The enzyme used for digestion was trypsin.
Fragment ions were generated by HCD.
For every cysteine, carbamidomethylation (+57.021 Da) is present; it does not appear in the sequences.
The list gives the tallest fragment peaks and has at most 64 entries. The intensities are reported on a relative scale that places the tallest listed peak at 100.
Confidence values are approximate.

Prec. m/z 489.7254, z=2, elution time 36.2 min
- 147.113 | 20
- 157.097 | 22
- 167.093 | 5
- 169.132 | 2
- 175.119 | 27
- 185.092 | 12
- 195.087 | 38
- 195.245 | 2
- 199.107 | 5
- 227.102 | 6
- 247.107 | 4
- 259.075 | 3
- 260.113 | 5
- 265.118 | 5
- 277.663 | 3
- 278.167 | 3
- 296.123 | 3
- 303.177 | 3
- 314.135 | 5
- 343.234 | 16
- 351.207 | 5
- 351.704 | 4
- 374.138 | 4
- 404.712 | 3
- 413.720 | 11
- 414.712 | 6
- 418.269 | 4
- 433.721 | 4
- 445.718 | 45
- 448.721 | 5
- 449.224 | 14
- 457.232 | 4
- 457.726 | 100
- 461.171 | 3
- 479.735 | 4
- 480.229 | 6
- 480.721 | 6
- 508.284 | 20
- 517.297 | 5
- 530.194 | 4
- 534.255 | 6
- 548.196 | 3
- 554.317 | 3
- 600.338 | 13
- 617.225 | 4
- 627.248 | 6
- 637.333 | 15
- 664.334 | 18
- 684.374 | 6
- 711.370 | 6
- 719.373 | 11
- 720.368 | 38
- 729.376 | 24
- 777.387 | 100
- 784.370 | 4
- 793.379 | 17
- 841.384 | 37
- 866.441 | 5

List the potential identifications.
HGM[Oxidation]EGYIR [0.99]

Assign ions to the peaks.
777.39: y7-CH4SO
457.73: precursor-CH4SO^2
195.09: b2
720.37: y6-CH4SO
841.38: y7
175.12: y1
508.28: y4
637.33: y5
627.25: b6-CH4SO
480.72: precursor-H2O^2
167.09: a2
784.37: y6
Apparently also in the isolation window: SPEM[Oxidation]SSPVK [z=2] - y1 147.11, b2 185.09, b3 314.14, y3 343.23, b4 461.17, y5 517.30, y6 664.33, y7 793.38